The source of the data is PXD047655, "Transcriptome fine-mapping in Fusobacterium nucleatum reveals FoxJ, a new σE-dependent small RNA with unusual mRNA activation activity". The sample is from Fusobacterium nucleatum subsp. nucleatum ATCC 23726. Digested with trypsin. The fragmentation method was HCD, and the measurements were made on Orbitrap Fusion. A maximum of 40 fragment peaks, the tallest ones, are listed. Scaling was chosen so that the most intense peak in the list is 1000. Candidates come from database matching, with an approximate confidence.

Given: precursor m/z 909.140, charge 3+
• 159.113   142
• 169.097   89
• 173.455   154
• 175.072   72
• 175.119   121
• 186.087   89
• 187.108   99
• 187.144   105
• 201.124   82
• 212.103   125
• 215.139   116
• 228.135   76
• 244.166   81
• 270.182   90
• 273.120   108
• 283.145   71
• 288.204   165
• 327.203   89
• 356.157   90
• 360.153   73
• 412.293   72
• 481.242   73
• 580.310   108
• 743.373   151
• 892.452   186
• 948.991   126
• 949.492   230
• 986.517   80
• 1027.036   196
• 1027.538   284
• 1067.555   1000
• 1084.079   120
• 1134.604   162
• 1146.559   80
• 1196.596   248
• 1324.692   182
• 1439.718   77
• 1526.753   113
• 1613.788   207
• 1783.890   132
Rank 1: VSSGQTIGVLGLSSDKEPNLYYELR
Probability: 0.99
Theoretical neutral mass: 2724.3970 Da
Share of listed intensity explained: 83%
Bond coverage: 14 of 24
Protein match: Peptidase, M23 family (HMPREF0397_1428, D5RDZ3)
Position in protein: 383-407
Order not shown by the fragments: V1-S2, S3-I7, G8-V9, G11-L12, P18-L20, Y22-E23
Assignments:
• 159.113   142 = a2
• 169.097   89 = b2-H2O
• 173.455   154 = unassigned
• 175.072   72 = internal-SS
• 175.119   121 = y1
• 186.087   89 = internal-GQ
• 187.108   99 = b2
• 187.144   105 = internal-TI-CO
• 201.124   82 = internal-LS
• 212.103   125 = internal-PN
• 215.139   116 = internal-TI
• 228.135   76 = internal-NL
• 244.166   81 = unassigned
• 270.182   90 = internal-IGV
• 273.120   108 = internal-SGQ
• 283.145   71 = unassigned
• 288.204   165 = y2
• 327.203   89 = internal-GVLG
• 356.157   90 = unassigned
• 360.153   73 = internal-SSGQ
• 412.293   72 = unassigned
• 481.242   73 = unassigned
• 580.310   108 = y4
• 743.373   151 = y5
• 892.452   186 = y15²⁺
• 948.991   126 = y16²⁺
• 949.492   230 = y16²⁺ M+1
• 986.517   80 = unassigned
• 1027.036   196 = y18²⁺
• 1027.538   284 = y18²⁺ M+1
• 1067.555   1000 = y8
• 1084.079   120 = unassigned
• 1134.604   162 = unassigned
• 1146.559   80 = unassigned
• 1196.596   248 = y9
• 1324.692   182 = y10
• 1439.718   77 = y11
• 1526.753   113 = y12
• 1613.788   207 = y13
• 1783.890   132 = y15